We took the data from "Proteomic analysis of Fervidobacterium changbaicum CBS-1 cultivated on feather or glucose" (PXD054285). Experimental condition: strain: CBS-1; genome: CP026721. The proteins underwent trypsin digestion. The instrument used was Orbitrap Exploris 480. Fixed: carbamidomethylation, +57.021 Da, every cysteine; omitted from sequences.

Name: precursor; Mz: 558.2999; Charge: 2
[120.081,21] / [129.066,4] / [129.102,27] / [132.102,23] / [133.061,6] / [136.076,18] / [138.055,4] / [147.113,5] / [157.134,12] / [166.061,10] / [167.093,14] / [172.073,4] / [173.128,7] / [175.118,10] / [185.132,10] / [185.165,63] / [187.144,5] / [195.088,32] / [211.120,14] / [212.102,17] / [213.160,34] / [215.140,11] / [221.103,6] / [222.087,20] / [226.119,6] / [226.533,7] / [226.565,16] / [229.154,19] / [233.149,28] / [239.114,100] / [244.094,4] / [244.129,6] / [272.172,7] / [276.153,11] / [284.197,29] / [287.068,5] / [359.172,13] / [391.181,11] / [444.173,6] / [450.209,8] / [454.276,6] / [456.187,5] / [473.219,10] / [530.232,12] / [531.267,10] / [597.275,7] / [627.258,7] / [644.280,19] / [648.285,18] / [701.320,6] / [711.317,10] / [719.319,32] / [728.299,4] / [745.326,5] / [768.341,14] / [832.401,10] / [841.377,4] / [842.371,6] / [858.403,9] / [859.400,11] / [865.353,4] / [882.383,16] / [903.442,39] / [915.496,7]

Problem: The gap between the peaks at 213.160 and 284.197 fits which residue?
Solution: The difference is 71.037, which corresponds to alanine (A), residue mass 71.037.

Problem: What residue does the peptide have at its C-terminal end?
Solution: Glutamate, E.

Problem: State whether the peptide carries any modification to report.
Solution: No modifications to list.

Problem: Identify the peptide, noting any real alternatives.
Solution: VIAIAGAEDKE
Estimated confidence: almost certain, 99%

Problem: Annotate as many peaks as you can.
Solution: 185.17 = a2, 903.44 = y9, 213.16 = b2, 719.32 = y7, 284.20 = b3, 648.29 = y6, 276.15 = y2, 391.18 = y3, 832.40 = y8

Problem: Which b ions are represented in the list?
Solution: b2 and b3.

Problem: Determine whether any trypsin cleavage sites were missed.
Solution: 1 in total, after K10.